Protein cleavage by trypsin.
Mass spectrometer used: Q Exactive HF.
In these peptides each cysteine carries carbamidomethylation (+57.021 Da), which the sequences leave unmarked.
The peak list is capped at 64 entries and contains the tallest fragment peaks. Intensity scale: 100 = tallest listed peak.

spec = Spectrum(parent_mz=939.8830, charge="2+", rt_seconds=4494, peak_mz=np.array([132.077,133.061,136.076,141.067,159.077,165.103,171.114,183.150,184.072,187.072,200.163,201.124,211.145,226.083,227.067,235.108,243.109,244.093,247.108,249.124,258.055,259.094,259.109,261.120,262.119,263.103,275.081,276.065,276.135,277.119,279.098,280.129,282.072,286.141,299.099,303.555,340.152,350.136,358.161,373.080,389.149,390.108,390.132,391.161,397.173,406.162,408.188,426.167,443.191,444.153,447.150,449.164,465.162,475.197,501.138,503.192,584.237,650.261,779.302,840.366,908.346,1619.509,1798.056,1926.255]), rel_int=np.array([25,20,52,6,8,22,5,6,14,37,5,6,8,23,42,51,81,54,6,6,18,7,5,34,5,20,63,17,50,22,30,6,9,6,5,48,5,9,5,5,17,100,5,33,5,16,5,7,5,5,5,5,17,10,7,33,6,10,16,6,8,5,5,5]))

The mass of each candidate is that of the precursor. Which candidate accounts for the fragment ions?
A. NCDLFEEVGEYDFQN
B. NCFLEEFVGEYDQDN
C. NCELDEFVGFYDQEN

A

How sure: 99%
Fragment matches: 133.061 y1, 136.076 immonium Y, 243.109 y2-H2O, 244.093 y2-NH3, 258.055 b2-NH3, 261.120 y2, 275.081 b2, 286.141 internal EVG, 340.152 internal EEV-H2O, 350.136 internal GEY, 358.161 internal EEV, 373.080 b3-NH3, 389.149 internal CDL, 390.108 b3, 391.161 y3-NH3, 406.162 internal FEE, 408.188 y3, 426.167 internal YDF, 465.162 internal GEYD, 475.197 a4, 503.192 b4, 650.261 b5, 779.302 b6, 908.346 b7